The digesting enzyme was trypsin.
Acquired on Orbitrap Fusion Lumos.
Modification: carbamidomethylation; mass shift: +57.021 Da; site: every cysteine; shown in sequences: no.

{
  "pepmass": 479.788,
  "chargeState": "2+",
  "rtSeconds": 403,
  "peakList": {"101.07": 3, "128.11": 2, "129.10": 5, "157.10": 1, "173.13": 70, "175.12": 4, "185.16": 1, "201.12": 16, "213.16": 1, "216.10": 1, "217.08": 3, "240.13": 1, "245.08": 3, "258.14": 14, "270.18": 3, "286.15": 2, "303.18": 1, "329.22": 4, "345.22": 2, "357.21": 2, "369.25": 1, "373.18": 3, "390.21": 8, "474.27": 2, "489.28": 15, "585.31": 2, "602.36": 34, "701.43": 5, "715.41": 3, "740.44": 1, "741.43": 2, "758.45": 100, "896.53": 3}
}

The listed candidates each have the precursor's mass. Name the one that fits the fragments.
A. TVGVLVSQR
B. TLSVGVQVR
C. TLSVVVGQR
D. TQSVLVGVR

A. The number of matched b and y ions is 10 for A, 1 for B, 2 for C and 1 for D.

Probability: 99%
Peak identities: [(758.45, "y7"), (173.13, "a2"), (602.36, "y5"), (201.12, "b2"), (489.28, "y4"), (258.14, "b3"), (390.21, "y3"), (701.43, "y6"), (129.10, "internal VG-CO"), (175.12, "y1"), (329.22, "a4"), (373.18, "y3-NH3"), (101.07, "Imm-Q"), (270.18, "internal GVL"), (741.43, "y7-NH3"), (357.21, "b4"), (286.15, "y2-NH3"), (157.10, "internal VG"), (240.13, "b3-H2O"), (213.16, "internal VL"), (185.16, "internal VL-CO"), (369.25, "internal VGVL"), (303.18, "y2"), (216.10, "internal SQ"), (740.44, "y7-H2O")]